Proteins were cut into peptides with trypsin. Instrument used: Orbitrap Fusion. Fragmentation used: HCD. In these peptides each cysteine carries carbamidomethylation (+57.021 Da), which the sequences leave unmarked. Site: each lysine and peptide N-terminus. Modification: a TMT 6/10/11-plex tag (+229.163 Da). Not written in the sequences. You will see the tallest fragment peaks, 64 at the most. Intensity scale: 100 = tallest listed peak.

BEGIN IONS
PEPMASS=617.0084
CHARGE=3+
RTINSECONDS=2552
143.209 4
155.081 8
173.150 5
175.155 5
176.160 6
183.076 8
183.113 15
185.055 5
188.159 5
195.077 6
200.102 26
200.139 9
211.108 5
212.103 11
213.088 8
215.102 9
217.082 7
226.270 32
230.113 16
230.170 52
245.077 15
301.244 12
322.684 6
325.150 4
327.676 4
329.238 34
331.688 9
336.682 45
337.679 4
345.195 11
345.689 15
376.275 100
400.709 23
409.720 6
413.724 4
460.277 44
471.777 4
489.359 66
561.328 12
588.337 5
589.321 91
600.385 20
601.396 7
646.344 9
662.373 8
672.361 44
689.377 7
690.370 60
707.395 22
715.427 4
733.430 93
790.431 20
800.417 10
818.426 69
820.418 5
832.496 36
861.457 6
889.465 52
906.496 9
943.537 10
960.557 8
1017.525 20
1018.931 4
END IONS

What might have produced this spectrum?
VMETQAQVDELK (confident)

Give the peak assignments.
200.102 -> int QA, 212.103 -> int TQ-H2O, 215.102 -> int VD, 217.082 -> int DE-CO, 230.113 -> int TQ, 230.170 -> whole tag, 245.077 -> int DE, 301.244 -> a1, 329.238 -> b1, 376.275 -> y1, 460.277 -> b2, 471.777 -> y6-H2O^2, 489.359 -> y2, 561.328 -> a3, 589.321 -> b3, 600.385 -> y3-H2O, 662.373 -> a4, 672.361 -> b4-H2O, 690.370 -> b4, 733.430 -> y4, 790.431 -> a5, 800.417 -> b5-H2O, 818.426 -> b5, 832.496 -> y5, 889.465 -> b6, 960.557 -> y6, 1017.525 -> b7

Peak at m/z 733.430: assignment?
The signal at m/z 733.430 corresponds to y4, namely the last 4 residues (DELK), charge 1+.

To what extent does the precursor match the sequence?
The theoretical value, m/z 617.0096, yields a relative error of -1.9 ppm.